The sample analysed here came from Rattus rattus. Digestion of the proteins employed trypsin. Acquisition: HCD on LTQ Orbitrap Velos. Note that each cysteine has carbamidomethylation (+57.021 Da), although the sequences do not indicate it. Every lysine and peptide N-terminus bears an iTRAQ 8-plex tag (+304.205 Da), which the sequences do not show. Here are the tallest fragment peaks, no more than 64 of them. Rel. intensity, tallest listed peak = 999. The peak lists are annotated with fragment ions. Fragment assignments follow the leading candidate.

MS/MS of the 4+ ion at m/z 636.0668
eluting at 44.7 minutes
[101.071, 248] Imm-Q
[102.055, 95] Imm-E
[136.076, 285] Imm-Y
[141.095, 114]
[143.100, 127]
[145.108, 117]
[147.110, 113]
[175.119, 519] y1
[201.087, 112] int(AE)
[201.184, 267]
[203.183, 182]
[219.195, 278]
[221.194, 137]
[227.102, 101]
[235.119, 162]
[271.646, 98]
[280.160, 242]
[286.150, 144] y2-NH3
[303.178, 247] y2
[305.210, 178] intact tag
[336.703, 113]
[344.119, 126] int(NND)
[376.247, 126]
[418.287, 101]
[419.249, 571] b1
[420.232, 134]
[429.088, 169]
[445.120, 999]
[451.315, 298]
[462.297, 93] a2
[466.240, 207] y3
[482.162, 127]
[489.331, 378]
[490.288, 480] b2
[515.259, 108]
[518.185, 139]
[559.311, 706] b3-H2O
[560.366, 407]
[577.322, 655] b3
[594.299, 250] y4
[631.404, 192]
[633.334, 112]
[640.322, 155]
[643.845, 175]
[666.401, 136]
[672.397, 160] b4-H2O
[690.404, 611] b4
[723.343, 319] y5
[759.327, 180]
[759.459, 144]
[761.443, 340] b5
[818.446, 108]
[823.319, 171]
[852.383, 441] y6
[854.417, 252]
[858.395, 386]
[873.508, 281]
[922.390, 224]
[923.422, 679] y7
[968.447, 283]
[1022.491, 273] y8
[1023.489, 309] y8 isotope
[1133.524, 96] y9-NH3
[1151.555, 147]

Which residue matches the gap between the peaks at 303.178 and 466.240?
The residue mass of tyrosine (Y) is 163.063, which matches the gap of 163.062.

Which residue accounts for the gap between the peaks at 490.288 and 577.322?
Gap: 87.034 | Match: serine (S) | Residue mass: 87.032

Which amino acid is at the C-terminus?
Arginine, written R.

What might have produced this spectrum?
NASLASSNNDLQVAEEQYQR (0.99)
Further peaks fit a co-eluting peptide: ALAAQNIVEDM(ox)EQR, charge 3, m/z 636.66; its peaks: b2 489.331, b3 560.366, b4 631.404, b5 759.459, y6 823.319, b6 873.508, y7 922.390